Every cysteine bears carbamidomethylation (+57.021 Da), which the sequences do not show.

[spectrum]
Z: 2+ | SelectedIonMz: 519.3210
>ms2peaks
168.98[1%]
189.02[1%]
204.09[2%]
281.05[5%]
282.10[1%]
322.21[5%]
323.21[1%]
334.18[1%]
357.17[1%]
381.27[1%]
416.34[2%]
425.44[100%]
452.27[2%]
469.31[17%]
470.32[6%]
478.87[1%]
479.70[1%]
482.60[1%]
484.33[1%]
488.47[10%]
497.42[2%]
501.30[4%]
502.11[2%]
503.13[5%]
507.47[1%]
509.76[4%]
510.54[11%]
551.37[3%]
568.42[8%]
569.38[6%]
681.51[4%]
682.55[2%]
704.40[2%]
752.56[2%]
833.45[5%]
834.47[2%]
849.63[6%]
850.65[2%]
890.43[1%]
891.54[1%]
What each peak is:
mz,ion
469.31,y4
568.42,y5 +V
681.51,y6 +I
849.63,y8 +PA
425.44,y8^2
470.32,b5
569.38,b6 +V
510.54,precursor-18^2
682.55,y6+i
850.65,y8+i
Candidates:
- TSPAIVPPKK (0.99)
PTMs: none | Formula: C48H84N12O13 | Theoretical neutral mass: 1036.6281 Da | Share of listed intensity explained: 68% | Cleavages seen: 4 of 9 | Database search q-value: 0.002 | Protein's organism: Mus musculus | Residues the ladder does not order: T1-S2, P3-A4, P7-K10

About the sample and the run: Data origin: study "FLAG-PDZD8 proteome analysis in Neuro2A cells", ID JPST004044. Organism of origin: Mus musculus. Experimental condition: strain: Neuro2A; material: cells; extract: FLAG immunoprecipitate. The protein sample was treated with trypsin for digestion. For these measurements the instrument was LTQ Orbitrap. Fragment tolerance: 0.5 m/z.